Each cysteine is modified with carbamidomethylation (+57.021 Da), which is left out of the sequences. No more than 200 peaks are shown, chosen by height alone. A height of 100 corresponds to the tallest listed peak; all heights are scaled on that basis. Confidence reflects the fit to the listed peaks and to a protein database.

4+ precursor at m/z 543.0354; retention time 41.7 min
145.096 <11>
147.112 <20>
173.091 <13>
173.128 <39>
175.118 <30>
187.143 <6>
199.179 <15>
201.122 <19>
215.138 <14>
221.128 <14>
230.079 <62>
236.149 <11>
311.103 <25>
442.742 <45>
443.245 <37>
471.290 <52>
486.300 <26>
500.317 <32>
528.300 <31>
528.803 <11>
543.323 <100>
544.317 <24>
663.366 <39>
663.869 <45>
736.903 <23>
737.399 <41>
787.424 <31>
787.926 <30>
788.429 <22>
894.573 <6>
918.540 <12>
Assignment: YM(ox)TALTFGNVHGVYKPGAVK
P(correct): 90%
Mods: oxidation on M2; Monoisotopic mass: 2168.1088 Da; Precursor error: +1.7 ppm; Stretches of unproven order: Y1-M2, T3-L5, G8-V10, G12-K15, P16-V19
What each peak is: 471.290 (y(5)); 663.869 (y(13)++ isotope); 737.399 (y(14)++ isotope); 663.366 (y(13)++); 528.300 (y(10)++); 787.424 (y(15)++); 787.926 (y(15)++ isotope); 311.103 (b(2)); 736.903 (y(14)++); 788.429 (y(15)++ 2nd isotope); 147.112 (y(1)); 918.540 (y(9)); 528.803 (y(10)++ isotope); 236.149 (y(5)++)

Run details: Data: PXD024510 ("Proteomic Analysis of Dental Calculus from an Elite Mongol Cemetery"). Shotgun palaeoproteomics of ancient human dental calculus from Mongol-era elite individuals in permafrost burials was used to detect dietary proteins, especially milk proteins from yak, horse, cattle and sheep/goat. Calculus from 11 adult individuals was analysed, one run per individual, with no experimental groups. Experimental condition: organism: Homo sapiens; material: dental calculus (archaeological); extract: SP3 protein extraction, trypsin digest. Proteolytic enzyme: trypsin.